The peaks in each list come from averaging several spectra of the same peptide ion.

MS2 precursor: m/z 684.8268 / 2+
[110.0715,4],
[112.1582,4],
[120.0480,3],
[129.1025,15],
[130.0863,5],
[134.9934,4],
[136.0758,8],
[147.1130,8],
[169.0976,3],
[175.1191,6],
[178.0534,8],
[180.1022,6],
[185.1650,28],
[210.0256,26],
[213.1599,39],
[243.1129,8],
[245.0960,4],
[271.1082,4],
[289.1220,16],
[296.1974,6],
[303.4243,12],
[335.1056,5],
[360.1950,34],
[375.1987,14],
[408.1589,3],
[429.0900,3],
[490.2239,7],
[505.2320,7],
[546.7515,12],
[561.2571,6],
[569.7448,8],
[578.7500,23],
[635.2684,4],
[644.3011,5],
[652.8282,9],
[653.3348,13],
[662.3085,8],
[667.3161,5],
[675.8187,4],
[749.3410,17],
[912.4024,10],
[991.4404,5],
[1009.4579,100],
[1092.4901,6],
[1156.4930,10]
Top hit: VIM(ox)PYSTADGGNK 0.99
Modified residues: oxidation on M3
Monoisotopic mass: 1367.6391 Da
Cleavages seen: 9 of 12
Protein's organism: Escherichia coli
Residues whose order the peaks leave open: V1-I2, G10-N12
Matched peaks: y1 147.1130 | y4 375.1987 | y5 490.2239 | y6 561.2571 | y7 662.3085 | y8 749.3410 | y9 912.4024 | y10 1009.4579 | y10^2+ 505.2320 | y11 1156.4930 | y11^2+ 578.7500 | b2 213.1599 | b3 360.1950 | y1-18 129.1025 | y1-17 130.0863 | y7-18 644.3011 | y10-18 991.4404 | y11-64 1092.4901 | y11-64^2+ 546.7515 | y11-18^2+ 569.7448 | b3-64 296.1974 | a2 185.1650 | precursor-64^2+ 652.8282 | precursor-18^2+ 675.8187 | int(M(ox)P) 245.0960 | int(M(ox)PY) 408.1589 | int(PYSTAD) 635.2684 | imm(Y) 136.0758 | precursor-64^2+ isotope 653.3348

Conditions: Species: Escherichia coli. Fragmentation was carried out by HCD.